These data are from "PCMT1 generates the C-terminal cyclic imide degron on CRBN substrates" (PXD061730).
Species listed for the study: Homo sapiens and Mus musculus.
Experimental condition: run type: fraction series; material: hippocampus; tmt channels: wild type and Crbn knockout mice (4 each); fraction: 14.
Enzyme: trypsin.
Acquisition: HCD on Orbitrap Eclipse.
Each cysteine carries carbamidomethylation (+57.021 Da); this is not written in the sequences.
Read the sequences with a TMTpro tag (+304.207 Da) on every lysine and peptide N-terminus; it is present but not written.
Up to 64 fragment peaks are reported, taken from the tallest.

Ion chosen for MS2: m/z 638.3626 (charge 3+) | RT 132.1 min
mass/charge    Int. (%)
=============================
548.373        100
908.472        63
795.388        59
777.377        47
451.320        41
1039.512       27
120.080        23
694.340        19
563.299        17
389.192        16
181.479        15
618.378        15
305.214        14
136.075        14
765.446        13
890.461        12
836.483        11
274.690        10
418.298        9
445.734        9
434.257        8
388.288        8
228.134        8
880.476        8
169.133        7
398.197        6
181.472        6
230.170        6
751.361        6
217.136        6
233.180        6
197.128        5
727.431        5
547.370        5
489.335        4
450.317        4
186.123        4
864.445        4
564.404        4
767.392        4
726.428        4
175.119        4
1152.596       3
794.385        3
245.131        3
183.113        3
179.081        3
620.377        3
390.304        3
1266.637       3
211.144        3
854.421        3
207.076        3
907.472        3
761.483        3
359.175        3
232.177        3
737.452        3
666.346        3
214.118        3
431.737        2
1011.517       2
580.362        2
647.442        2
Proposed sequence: EEMTLMLNVPK - high, 99%
PTMs: only the fixed ones; Elemental formula: C72[13C]14H147N15[15N]4O24S2; Monoisotopic mass: 1912.0659 Da; Bonds covered: 10 of 10; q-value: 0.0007
Peak annotations: internal VP-CO at 169.133; internal NV-CO at 186.123; internal VP at 197.128; internal NV at 214.118; internal LM-CO at 217.136; internal LN at 228.134; internal LM at 245.131; y2^2+ at 274.690; intact tag at 305.214; internal MLN at 359.175; b1 at 434.257; y1 at 451.320; y2 at 548.373; b2 at 563.299; y3 at 647.442; a3 at 666.346; b3 at 694.340; y4 at 761.483; a4 at 767.392; b4-H2O at 777.377; b4 at 795.388; a5 at 880.476; b5-H2O at 890.461; b5 at 908.472; a6 at 1011.517; b6 at 1039.512; b7 at 1152.596; b8 at 1266.637